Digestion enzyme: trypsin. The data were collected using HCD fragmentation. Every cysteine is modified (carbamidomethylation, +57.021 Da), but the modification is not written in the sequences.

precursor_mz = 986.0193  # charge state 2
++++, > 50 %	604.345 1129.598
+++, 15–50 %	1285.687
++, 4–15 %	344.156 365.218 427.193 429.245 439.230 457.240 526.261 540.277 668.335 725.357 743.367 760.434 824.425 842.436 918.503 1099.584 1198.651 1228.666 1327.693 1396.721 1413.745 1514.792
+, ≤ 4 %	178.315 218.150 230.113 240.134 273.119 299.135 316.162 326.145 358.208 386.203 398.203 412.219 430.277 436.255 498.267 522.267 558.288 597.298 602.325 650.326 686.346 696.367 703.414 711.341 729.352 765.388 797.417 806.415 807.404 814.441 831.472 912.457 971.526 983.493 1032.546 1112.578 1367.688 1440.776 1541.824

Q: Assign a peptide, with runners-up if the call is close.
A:
1. AGSGALTQGVPNSAGVPAAFAK: 99%

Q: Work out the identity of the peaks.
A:
y2 218.150
y3 365.218
y4 436.255
y6 604.345
y7 703.414
y8 760.434
y9 831.472
y10 918.503
y11 1032.546
y12 1129.598
y13 1228.666
y14 1285.687
y15 1413.745
y16 1514.792
y17(2+) 814.441
b4 273.119
b5 344.156
b6 457.240
b7 558.288
b8 686.346
b9 743.367
b10 842.436
b16 1367.688
y12-NH3 1112.578
y15-NH3 1396.721
b5-H2O 326.145
b6-H2O 439.230
b7-H2O 540.277
b8-H2O 668.335
b9-H2O 725.357
b10-H2O 824.425
a5 316.162
a6 429.245
TQ internal 230.113
PAA internal 240.134
PNS internal 299.135
TQGV internal 386.203
VPNS internal 398.203
PNSAG internal 427.193
PNSAGV internal 526.261

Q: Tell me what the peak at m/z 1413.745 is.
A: m/z 1413.745: y15, the last 15 residues (QGVPNSAGVPAAFAK), charge 1+.

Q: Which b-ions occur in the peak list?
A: b4, b5, b6, b7, b8, b9, b10 and b16.